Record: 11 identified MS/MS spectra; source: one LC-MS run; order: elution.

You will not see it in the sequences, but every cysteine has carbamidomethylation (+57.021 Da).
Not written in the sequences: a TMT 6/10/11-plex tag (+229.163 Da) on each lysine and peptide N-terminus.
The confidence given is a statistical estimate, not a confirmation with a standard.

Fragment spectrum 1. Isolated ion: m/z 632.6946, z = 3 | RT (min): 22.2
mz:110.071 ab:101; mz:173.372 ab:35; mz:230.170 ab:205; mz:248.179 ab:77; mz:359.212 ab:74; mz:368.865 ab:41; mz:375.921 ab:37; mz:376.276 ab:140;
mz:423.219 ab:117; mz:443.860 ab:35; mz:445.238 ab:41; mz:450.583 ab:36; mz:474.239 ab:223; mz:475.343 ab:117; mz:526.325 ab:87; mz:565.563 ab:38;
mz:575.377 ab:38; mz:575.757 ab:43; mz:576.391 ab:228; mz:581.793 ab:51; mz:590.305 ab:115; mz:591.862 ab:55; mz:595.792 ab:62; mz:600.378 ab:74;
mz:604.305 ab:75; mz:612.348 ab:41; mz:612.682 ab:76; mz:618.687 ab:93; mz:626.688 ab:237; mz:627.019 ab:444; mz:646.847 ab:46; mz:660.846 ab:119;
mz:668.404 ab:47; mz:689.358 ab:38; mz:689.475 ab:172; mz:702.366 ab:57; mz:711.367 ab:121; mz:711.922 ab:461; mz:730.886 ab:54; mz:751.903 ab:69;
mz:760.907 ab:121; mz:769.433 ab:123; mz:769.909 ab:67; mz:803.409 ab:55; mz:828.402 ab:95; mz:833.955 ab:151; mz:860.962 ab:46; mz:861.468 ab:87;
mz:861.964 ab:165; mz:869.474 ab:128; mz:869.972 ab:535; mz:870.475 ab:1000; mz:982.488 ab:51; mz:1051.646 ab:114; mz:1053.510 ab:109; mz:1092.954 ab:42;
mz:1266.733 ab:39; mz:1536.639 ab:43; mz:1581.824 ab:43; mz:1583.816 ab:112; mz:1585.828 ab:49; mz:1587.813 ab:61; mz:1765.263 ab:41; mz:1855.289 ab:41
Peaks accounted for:
m/z 110.071: H immonium
m/z 230.170: intact tag
m/z 359.212: b1
m/z 376.276: y1
m/z 423.219: b5^2+
m/z 474.239: b2
m/z 475.343: y2
m/z 526.325: y8^2+
m/z 576.391: y3
m/z 595.792: b9-17^2+
m/z 604.305: b9^2+
m/z 626.688: precursor-18^3+
m/z 627.019: precursor-17^3+
m/z 660.846: b10^2+
m/z 668.404: y10^2+
m/z 689.475: y4
m/z 702.366: b11-18^2+
m/z 711.367: b11^2+
m/z 711.922: y11^2+
m/z 751.903: b12-18^2+
m/z 760.907: b12^2+
m/z 769.433: y12^2+
m/z 828.402: b5-17
m/z 1051.646: y8
m/z 1053.510: b8-17
ID: EDSQRPGAHLTVK [99%]

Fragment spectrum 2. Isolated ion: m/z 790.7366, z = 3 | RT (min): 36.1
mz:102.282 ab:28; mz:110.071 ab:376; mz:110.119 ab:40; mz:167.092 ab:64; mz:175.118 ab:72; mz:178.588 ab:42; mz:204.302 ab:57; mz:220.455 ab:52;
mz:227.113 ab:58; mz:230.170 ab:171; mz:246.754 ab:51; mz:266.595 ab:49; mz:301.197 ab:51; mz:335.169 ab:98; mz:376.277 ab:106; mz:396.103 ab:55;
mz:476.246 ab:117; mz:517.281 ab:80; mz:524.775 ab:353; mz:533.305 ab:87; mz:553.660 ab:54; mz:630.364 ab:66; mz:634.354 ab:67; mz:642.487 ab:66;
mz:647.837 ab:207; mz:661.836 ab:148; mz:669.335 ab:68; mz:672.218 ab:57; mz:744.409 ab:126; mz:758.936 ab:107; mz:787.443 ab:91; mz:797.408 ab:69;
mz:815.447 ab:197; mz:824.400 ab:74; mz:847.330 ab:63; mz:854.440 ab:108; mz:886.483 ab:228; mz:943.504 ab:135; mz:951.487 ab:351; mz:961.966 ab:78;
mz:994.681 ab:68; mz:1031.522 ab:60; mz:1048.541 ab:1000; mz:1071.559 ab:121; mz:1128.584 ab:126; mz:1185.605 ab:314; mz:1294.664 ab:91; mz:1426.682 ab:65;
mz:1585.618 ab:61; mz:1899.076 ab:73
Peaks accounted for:
m/z 110.071: H immonium
m/z 175.118: y1
m/z 230.170: intact tag
m/z 476.246: y9^2+
m/z 517.281: b3
m/z 524.775: y10^2+
m/z 533.305: y5
m/z 630.364: b4
m/z 634.354: y6
m/z 661.836: b13^2+
m/z 744.409: b6
m/z 797.408: y7
m/z 815.447: b7
m/z 854.440: y8
m/z 886.483: b8
m/z 943.504: b9
m/z 951.487: y9
m/z 1031.522: y10-17
m/z 1048.541: y10
m/z 1071.559: b10
m/z 1128.584: b11
m/z 1185.605: b12
ID: GTELGGAAGQGGHPPGYTSLASR [99%]

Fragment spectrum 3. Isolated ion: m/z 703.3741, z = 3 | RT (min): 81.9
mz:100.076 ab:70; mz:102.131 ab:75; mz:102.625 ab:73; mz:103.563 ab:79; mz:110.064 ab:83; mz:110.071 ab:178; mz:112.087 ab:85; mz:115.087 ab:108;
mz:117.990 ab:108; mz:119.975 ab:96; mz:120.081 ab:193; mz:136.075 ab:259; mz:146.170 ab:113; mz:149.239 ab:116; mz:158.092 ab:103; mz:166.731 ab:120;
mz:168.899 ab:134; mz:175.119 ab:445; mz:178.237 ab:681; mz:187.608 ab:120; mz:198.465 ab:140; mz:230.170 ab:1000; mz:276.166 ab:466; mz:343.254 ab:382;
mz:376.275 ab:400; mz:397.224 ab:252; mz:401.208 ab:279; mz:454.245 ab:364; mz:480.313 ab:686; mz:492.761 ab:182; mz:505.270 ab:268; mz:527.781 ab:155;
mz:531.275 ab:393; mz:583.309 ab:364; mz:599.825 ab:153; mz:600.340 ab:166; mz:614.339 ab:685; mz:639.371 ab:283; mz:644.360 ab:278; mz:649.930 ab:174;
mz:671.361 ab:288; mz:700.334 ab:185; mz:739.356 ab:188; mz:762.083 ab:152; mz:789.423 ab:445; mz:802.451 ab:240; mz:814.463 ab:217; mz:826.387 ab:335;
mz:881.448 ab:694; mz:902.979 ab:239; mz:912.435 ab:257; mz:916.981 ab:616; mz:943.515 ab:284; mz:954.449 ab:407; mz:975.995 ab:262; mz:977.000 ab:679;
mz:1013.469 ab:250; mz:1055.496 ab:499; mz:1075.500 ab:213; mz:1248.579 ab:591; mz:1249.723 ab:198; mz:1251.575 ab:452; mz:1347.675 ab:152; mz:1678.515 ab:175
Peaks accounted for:
m/z 112.087: R-17 immonium
m/z 158.092: y1-17
m/z 175.119: y1
m/z 230.170: intact tag
m/z 276.166: y2
m/z 531.275: b2
m/z 583.309: y10^2+
m/z 614.339: b8^2+
m/z 644.360: b3
m/z 789.423: y14^2+
m/z 814.463: b5
m/z 881.448: y8
m/z 916.981: b14^2+
m/z 943.515: b6
ID: WDLLGEQRPPPQGETR [90%]
Probable second peptide in the scan: LHPTDNFTQSSCFGLR/3 at m/z 703.68, with b2 480.313, y6 739.356, y7 826.387, y8 954.449, y9 1055.496

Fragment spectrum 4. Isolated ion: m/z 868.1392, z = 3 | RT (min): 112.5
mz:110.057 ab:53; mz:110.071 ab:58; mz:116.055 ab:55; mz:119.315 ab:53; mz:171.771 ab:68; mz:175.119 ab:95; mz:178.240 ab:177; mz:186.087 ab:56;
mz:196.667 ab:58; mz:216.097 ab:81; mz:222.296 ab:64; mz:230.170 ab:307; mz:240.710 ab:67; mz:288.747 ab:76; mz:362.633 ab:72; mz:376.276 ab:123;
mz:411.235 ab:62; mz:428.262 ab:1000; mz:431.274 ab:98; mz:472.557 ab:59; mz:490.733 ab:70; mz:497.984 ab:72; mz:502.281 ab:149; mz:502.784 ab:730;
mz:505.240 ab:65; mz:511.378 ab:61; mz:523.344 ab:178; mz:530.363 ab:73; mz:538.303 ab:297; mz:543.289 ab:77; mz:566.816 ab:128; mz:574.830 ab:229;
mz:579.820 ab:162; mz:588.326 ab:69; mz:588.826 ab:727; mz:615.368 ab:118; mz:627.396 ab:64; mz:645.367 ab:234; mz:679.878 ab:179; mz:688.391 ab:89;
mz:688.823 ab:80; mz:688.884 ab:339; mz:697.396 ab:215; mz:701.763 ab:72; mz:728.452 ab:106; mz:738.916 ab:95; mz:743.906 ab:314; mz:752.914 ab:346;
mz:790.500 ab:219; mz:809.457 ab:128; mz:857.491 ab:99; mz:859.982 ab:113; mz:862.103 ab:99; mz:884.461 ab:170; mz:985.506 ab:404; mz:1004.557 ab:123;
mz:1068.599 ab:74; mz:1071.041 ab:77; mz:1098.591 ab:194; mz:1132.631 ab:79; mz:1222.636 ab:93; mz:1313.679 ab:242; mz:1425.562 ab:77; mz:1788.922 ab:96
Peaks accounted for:
m/z 175.119: y1
m/z 216.097: internal-SQ
m/z 230.170: intact tag
m/z 411.235: y4-17
m/z 428.262: y4
m/z 502.784: b5^2+
m/z 538.303: b6^2+
m/z 543.289: y5
m/z 579.820: b7-18^2+
m/z 588.826: b7^2+
m/z 645.367: b8^2+
m/z 679.878: b9-18^2+
m/z 688.884: b9^2+
m/z 743.906: b10-18^2+
m/z 752.914: b10^2+
m/z 790.500: a3
m/z 809.457: b11^2+
m/z 859.982: b12^2+
m/z 884.461: y8
m/z 985.506: y9
m/z 1004.557: b5
m/z 1098.591: y10
m/z 1313.679: y12
ID: KACADATLSQITNNIDPVGR [99%]

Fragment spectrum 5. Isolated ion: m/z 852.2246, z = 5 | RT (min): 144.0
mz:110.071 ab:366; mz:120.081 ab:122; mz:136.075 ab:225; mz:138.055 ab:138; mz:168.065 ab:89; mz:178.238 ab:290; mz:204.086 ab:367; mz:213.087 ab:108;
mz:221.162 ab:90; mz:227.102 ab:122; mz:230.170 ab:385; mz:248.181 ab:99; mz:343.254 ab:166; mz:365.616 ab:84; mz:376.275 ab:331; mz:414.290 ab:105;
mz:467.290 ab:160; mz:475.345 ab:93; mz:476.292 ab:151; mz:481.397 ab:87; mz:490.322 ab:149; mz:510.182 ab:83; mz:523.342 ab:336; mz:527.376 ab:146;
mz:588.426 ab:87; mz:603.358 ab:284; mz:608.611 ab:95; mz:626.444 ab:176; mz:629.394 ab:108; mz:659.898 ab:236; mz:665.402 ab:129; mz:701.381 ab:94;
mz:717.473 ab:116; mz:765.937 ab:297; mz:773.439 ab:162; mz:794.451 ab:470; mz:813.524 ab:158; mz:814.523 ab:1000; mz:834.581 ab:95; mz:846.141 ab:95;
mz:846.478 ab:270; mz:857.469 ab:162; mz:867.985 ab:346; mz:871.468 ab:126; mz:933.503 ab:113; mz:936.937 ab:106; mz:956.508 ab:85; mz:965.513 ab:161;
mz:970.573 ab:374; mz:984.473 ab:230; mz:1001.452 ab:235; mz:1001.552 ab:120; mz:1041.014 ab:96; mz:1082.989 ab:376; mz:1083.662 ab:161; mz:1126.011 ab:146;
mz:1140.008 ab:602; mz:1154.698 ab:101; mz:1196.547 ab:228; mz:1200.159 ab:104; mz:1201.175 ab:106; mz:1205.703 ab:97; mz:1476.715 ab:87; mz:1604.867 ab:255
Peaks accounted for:
m/z 110.071: H immonium
m/z 120.081: F immonium
m/z 136.075: Y immonium
m/z 213.087: internal-PD
m/z 227.102: internal-PE
m/z 230.170: intact tag
m/z 343.254: b1
m/z 376.275: y1
m/z 490.322: b2
m/z 523.342: y6^2+
m/z 603.358: y7^2+
m/z 659.898: y8^2+
m/z 765.937: y10^2+
m/z 773.439: b5
m/z 794.451: y11^2+
m/z 834.581: y3
m/z 867.985: y12^2+
m/z 933.503: y13^2+
m/z 936.937: b15^2+
m/z 1001.452: b16^2+
m/z 1001.552: b7
m/z 1082.989: b17^2+
m/z 1140.008: b18^2+
m/z 1196.547: b19^2+
m/z 1205.703: y7
m/z 1476.715: b11
ID: LFPEGLDQTDMHGDSEYNIMFGPDICGPGTKK [99%]

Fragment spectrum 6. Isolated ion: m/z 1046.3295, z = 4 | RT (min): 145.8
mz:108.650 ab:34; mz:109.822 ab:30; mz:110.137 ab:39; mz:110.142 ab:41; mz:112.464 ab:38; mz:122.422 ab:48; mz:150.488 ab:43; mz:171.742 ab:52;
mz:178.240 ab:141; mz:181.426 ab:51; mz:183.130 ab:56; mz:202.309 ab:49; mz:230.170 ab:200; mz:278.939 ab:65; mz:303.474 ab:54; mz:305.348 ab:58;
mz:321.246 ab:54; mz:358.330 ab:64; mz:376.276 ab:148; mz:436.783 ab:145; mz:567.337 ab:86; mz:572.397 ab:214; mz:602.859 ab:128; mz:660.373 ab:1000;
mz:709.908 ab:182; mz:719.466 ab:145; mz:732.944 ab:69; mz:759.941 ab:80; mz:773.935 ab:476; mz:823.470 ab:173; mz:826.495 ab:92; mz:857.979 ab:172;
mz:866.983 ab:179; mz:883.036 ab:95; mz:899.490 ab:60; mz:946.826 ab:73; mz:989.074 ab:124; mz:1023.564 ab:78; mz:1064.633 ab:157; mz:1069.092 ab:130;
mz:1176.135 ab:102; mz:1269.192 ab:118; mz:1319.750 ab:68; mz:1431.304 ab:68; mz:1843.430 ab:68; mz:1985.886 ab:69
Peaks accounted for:
m/z 230.170: intact tag
m/z 376.276: y1
m/z 436.783: b4^2+
m/z 567.337: b6^2+
m/z 572.397: y3
m/z 602.859: b7^2+
m/z 660.373: b8^2+
m/z 709.908: b9^2+
m/z 719.466: y4
m/z 773.935: b10^2+
m/z 823.470: b11^2+
m/z 826.495: y10^2+
m/z 857.979: b12-18^2+
m/z 866.983: b12^2+
m/z 883.036: y11^2+
m/z 989.074: y13^2+
m/z 1023.564: b15^2+
m/z 1064.633: y7
m/z 1069.092: y14^2+
m/z 1176.135: y16^2+
m/z 1269.192: y18^2+
ID: GLKDNFADVQVSVVDCPDLTKEPFTFPVK [99%]

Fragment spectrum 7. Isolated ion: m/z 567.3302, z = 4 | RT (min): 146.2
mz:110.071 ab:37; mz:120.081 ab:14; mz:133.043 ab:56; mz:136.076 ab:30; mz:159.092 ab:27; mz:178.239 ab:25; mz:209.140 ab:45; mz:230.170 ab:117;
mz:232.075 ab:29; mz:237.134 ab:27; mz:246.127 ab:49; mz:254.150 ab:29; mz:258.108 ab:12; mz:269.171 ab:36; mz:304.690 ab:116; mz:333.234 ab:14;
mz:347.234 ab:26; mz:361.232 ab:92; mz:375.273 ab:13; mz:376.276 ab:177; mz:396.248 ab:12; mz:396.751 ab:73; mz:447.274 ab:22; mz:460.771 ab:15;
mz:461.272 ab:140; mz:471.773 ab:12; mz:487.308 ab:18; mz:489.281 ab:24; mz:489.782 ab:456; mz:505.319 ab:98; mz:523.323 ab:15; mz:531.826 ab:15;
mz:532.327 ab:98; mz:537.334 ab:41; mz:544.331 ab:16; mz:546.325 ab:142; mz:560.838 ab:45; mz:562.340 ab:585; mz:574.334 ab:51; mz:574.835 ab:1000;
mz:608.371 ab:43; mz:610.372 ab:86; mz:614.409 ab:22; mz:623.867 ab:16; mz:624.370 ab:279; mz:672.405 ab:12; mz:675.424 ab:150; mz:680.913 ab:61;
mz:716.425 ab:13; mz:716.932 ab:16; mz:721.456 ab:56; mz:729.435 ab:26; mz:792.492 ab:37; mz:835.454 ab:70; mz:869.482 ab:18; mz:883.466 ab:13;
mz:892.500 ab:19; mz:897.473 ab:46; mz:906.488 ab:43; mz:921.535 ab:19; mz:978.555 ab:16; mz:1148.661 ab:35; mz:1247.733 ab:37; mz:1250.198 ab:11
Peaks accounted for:
m/z 110.071: H immonium
m/z 133.043: C(cam) immonium
m/z 230.170: intact tag
m/z 232.075: internal-AC
m/z 258.108: internal-AEG
m/z 269.171: b3^2+
m/z 304.690: b4^2+
m/z 361.232: b5^2+
m/z 376.276: y1
m/z 396.751: b6^2+
m/z 461.272: b7^2+
m/z 487.308: y2-18
m/z 489.782: b8^2+
m/z 505.319: y2
m/z 537.334: b3
m/z 544.331: y3-18
m/z 546.325: b9^2+
m/z 562.340: y3
m/z 574.835: b10^2+
m/z 608.371: b4
m/z 624.370: b11^2+
m/z 675.424: y4
m/z 680.913: b12^2+
m/z 716.425: b13^2+
m/z 716.932: b13^2+ 13C
m/z 721.456: b5
m/z 792.492: b6
m/z 835.454: y5
m/z 906.488: y6
m/z 921.535: b7
m/z 978.555: b8
m/z 1148.661: b10
m/z 1247.733: b11
ID: VAHALAEGLGVIACIGEK [99%]

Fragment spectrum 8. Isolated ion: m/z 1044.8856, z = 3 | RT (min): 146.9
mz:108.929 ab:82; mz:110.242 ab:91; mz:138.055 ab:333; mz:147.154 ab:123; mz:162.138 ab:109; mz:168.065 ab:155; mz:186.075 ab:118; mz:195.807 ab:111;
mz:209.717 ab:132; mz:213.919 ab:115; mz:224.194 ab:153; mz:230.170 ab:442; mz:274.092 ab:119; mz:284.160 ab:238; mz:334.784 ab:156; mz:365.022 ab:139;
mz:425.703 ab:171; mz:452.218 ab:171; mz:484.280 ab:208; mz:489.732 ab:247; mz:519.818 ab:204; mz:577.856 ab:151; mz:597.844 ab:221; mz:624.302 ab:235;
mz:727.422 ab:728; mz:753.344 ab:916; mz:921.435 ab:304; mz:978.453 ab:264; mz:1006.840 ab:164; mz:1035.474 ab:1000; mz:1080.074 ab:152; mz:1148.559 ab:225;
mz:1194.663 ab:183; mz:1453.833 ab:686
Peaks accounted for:
m/z 230.170: intact tag
m/z 624.302: b3
m/z 727.422: y13^2+
m/z 753.344: b4
m/z 921.435: b6
m/z 978.453: b7
m/z 1035.474: b8
m/z 1148.559: b9
m/z 1453.833: y13
ID: FSCEPAGGLTSLTEPPKGPGFGVQAGL [90%]

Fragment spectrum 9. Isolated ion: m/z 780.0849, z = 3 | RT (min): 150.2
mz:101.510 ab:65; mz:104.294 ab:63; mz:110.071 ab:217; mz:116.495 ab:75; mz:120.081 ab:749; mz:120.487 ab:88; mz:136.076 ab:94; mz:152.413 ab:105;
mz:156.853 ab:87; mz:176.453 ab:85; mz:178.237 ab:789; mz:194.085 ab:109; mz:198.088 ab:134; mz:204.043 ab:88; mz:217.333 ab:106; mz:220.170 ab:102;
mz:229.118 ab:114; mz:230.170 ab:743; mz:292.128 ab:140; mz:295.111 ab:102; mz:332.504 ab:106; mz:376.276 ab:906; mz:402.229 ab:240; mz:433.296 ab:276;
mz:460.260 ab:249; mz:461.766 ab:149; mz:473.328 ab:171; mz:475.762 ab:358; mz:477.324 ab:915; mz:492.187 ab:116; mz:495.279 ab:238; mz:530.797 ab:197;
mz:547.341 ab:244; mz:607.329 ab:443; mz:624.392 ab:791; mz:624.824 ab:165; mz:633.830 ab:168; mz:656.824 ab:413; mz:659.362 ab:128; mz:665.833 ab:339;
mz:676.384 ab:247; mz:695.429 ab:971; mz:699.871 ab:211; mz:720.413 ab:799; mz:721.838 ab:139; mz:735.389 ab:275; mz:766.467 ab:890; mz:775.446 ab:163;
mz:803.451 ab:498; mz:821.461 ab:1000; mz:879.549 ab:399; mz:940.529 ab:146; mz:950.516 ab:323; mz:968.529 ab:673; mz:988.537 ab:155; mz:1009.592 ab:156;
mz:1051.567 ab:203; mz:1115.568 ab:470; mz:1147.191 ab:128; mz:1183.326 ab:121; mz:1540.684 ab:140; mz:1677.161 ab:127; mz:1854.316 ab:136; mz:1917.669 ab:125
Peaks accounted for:
m/z 120.081: F immonium
m/z 230.170: intact tag
m/z 295.111: internal-FM[+15.9949]
m/z 376.276: y1
m/z 460.260: b2
m/z 477.324: y2
m/z 607.329: b3
m/z 624.392: y3
m/z 695.429: y4
m/z 720.413: b4
m/z 766.467: y5
m/z 803.451: b5-18
m/z 821.461: b5
m/z 879.549: y6
m/z 940.529: a6
m/z 950.516: b6-18
m/z 968.529: b6
m/z 1051.567: b7-64
m/z 1115.568: b7
ID: TEFLTFM[+15.9949]NTELAAFTK [99%]

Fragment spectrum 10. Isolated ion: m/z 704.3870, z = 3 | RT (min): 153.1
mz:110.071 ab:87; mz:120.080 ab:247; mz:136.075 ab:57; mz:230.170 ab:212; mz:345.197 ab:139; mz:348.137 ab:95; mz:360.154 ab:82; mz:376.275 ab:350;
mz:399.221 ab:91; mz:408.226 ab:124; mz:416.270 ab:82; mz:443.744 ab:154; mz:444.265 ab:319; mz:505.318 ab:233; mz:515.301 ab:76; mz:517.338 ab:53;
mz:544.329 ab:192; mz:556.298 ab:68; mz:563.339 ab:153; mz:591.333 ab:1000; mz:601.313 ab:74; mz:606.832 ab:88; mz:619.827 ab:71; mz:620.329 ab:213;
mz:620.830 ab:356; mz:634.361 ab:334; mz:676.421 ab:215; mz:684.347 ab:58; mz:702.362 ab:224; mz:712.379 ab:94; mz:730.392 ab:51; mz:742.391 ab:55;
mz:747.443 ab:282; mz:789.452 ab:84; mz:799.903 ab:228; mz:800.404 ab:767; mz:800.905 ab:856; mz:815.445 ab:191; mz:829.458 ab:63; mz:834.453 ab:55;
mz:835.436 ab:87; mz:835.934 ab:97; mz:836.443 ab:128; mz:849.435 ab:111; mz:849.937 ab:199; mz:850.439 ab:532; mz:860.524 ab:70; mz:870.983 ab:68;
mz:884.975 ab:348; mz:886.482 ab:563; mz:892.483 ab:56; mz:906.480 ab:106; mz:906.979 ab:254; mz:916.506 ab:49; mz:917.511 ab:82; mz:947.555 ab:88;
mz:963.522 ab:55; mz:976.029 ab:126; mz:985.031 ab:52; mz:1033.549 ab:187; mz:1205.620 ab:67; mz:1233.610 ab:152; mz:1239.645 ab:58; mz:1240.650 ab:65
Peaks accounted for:
m/z 120.080: F immonium
m/z 230.170: intact tag
m/z 376.275: y1
m/z 505.318: y2
m/z 601.313: b4
m/z 634.361: y3
m/z 684.347: b5-18
m/z 702.362: b5
m/z 747.443: y4
m/z 815.445: b6
m/z 860.524: y5
m/z 886.482: b7
m/z 947.555: y6
m/z 1033.549: b8
m/z 1233.610: b10-18
ID: QGADTLAFMSLLEEK [99%]

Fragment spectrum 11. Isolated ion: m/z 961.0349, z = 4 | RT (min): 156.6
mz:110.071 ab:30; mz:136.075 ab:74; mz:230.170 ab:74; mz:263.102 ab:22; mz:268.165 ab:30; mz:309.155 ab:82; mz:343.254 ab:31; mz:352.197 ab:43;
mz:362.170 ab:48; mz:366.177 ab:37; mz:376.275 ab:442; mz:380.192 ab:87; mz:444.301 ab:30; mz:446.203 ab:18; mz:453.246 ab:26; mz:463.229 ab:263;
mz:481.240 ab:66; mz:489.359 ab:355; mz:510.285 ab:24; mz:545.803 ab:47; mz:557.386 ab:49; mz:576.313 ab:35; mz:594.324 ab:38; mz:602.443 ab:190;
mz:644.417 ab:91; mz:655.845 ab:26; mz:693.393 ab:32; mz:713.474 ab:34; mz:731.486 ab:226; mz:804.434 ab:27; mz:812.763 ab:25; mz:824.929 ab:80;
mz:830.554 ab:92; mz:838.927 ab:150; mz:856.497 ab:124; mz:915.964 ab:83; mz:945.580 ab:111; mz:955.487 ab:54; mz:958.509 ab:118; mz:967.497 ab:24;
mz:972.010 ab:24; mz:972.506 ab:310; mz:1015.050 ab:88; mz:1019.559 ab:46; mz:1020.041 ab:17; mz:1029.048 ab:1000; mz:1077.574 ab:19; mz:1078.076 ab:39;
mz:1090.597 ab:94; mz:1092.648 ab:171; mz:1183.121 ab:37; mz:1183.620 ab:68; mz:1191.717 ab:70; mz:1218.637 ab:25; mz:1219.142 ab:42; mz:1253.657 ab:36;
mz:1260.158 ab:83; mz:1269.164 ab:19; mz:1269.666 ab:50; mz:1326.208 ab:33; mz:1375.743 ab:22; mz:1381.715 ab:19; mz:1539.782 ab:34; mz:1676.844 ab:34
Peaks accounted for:
m/z 110.071: H immonium
m/z 136.075: Y immonium
m/z 230.170: intact tag
m/z 263.102: internal-FD
m/z 268.165: internal-PGI
m/z 309.155: internal-PPN
m/z 343.254: b1
m/z 362.170: internal-VFD
m/z 376.275: y1
m/z 380.192: internal-PPNA
m/z 444.301: b2
m/z 481.240: internal-PPNAT
m/z 489.359: y2
m/z 557.386: b3
m/z 594.324: internal-PPNATL
m/z 602.443: y3
m/z 644.417: b4
m/z 713.474: y4-18
m/z 731.486: y4
m/z 830.554: y5
m/z 838.927: b14^2+
m/z 856.497: b6
m/z 915.964: b16^2+
m/z 945.580: y6
m/z 972.506: b17^2+
m/z 1019.559: b7
m/z 1020.041: b18-18^2+
m/z 1029.048: b18^2+
m/z 1077.574: b19^2+
m/z 1078.076: b19^2+ 13C
m/z 1090.597: b8
m/z 1092.648: y7
m/z 1183.121: b21^2+
m/z 1183.620: b21^2+ 13C
m/z 1191.717: y8
m/z 1218.637: b22^2+
m/z 1219.142: b22^2+ 13C
m/z 1253.657: b9
m/z 1260.158: b23-18^2+
m/z 1269.164: b23^2+
m/z 1269.666: b23^2+ 13C
m/z 1381.715: b11
m/z 1539.782: b13
m/z 1676.844: b14
ID: LTISPDYAYGATGHPGIIPPNATLVFDVELLK [99%]

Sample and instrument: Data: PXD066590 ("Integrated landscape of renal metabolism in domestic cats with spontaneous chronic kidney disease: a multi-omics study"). The material is from Felis catus. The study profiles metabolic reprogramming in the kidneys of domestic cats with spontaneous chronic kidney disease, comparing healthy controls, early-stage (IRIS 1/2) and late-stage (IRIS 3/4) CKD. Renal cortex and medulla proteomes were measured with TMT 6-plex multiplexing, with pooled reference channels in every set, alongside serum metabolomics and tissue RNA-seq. Recorded for this sample: material: kidney medulla. The proteins underwent trypsin digestion. The instrument was Orbitrap Fusion Lumos.